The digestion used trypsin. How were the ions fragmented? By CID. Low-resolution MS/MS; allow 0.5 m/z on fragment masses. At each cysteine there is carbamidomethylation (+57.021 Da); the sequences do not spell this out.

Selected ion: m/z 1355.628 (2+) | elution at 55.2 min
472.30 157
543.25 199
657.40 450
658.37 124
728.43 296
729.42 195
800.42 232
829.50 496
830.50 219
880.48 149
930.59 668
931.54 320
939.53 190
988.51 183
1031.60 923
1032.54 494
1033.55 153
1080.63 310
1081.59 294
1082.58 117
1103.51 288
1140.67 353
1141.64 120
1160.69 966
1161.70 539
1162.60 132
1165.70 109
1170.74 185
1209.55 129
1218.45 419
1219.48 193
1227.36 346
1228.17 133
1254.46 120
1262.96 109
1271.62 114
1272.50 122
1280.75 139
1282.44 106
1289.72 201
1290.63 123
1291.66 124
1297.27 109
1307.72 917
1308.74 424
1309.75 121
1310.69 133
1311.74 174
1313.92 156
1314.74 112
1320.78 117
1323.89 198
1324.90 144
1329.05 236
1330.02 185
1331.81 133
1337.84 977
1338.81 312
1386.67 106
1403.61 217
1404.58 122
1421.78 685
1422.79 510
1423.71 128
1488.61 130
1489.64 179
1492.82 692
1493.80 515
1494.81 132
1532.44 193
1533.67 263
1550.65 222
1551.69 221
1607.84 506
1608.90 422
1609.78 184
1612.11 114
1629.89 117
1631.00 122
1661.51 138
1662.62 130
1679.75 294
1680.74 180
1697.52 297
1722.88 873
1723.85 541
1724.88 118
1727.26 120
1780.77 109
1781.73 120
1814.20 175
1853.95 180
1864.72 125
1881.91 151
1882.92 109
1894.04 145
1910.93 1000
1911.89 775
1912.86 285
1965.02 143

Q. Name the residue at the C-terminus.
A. Residue: arginine (R).

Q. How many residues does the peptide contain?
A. Length: 26 residues.

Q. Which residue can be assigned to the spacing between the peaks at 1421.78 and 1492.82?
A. The residue matching the gap of 71.04 is alanine (A), residue mass 71.04.

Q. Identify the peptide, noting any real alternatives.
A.
#1 WALADAGDGMDDANFETTTANAAILR: 99%

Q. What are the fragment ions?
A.
ion	m/z
y4	472.30
y5	543.25
y6	657.40
y6 M+1	658.37
y7	728.43
b8	800.42
y8	829.50
y8 M+1	830.50
y9	930.59
y9 M+1	931.54
b10	988.51
y10	1031.60
y10 M+1	1032.54
b11	1103.51
y11	1160.69
y11 M+1	1161.70
y23++	1170.74
b12	1218.45
b12 M+1	1219.48
y24++	1227.36
b13-H2O	1271.62
y12-H2O	1289.72
y12-H2O M+1	1290.63
y12	1307.72
y12 M+1	1308.74
b14	1403.61
b14 M+1	1404.58
y13	1421.78
y13 M+1	1422.79
y14	1492.82
y14 M+1	1493.80
b15-NH3	1533.67
b15	1550.65
b15 M+1	1551.69
y15	1607.84
y15 M+1	1608.90
b16	1679.75
b16 M+1	1680.74
y16	1722.88
y16 M+1	1723.85
b17	1780.77
b17 M+1	1781.73
y17	1853.95
b18-NH3	1864.72
b18	1881.91
b18 M+1	1882.92
y18	1910.93
y18 M+1	1911.89

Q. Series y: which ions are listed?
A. y4, y5, y6, y7, y8, y9, y10, y11, y12, y13, y14, y15, y16, y17, y18, y23 and y24.

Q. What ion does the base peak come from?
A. What appears at m/z 1910.93 is y18, namely the last 18 residues (GMDDANFETTTANAAILR), charge 1+.

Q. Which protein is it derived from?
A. Leucine--tRNA ligase (CHLRE_06g293582v5, A0A2K3DQF5), residues 131 to 156.